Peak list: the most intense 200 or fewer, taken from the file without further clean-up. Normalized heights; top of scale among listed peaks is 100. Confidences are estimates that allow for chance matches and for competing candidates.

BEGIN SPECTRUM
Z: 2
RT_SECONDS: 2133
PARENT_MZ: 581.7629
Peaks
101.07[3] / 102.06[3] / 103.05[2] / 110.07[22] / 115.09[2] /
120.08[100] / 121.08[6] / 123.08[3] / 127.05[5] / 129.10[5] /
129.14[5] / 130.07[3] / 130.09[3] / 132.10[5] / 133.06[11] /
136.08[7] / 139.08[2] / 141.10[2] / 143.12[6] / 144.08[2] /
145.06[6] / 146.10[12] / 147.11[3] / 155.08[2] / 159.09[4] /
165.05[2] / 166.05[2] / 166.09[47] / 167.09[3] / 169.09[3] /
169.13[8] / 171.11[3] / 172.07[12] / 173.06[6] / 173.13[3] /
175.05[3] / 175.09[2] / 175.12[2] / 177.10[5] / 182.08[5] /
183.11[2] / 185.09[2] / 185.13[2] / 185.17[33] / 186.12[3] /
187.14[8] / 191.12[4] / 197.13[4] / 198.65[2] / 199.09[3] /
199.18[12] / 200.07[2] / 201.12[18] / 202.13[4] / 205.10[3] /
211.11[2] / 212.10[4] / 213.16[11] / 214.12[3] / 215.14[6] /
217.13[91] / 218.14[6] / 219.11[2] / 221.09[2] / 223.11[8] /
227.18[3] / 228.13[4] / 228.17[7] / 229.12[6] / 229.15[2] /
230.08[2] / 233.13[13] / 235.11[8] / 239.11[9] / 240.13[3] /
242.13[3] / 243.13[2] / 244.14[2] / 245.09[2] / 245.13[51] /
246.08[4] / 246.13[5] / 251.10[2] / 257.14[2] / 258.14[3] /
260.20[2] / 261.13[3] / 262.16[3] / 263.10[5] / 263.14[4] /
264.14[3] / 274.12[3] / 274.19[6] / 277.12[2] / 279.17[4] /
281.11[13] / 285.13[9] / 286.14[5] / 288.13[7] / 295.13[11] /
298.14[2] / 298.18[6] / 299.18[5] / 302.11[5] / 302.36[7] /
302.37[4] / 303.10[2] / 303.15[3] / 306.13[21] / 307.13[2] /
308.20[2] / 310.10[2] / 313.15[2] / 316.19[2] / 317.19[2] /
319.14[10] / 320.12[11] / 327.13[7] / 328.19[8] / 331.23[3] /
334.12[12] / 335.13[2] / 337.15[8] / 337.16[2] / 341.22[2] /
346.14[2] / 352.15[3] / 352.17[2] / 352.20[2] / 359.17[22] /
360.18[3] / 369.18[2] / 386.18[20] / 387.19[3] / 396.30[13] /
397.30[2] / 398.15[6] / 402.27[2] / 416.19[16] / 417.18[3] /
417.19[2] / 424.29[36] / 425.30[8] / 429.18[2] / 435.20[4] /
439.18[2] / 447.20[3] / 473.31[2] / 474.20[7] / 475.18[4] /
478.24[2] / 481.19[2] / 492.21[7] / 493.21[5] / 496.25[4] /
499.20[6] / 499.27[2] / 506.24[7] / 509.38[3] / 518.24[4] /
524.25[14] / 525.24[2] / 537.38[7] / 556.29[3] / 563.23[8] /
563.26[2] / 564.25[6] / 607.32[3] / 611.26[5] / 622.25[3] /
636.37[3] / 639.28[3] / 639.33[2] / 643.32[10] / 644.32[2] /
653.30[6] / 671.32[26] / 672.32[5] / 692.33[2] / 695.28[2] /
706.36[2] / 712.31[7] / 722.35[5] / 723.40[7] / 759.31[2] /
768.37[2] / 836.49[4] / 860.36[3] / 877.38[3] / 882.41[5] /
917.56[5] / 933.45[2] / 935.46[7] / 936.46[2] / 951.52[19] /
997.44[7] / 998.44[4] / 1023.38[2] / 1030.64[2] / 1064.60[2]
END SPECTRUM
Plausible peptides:
1) DGLTHFPNDF (confidence 99%)
PTMs: none | Chemical formula: C53H71N13O17 | Precursor mass error: +1.9 ppm | Backbone bonds with an ion: 7 of 9 | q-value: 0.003 | Precursor neutral mass: 1161.511 Da | Specificity: one end was not made by the enzyme | Residues whose order the peaks leave open: D1-G2, T4-H5
Peak assignments: y1 166.09, y2 281.11, y4 492.21, y5 639.28, y7 877.38, b2 173.06, b5 524.25, b6 671.32, b7 768.37, b8 882.41, b9 997.44, y2-18 263.10, y4-18 474.20, y4-17 475.18, y5-17 622.25, y6-17 759.31, y7-17 860.36, b4-18 369.18, b5-18 506.24, b6-18 653.30, a2 145.06, a3 258.14, a5 496.25, a6 643.32, int PND 327.13, int LTH 352.20, int FPN 359.17, int THF 386.18, int LTHF 499.27, Imm-H 110.07, Imm-F 120.08, Imm-F isotope 121.08, y1 isotope 167.09, int FPN isotope 360.18, int THF isotope 387.19, y4 isotope 493.21, a6 isotope 644.32, b6 isotope 672.32, b9 isotope 998.44

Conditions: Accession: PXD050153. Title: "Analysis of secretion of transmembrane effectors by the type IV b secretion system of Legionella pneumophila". This sample is of Legionella pneumophila origin. The enzyme used for digestion was trypsin. Instrument: Q Exactive; fragmentation: HCD.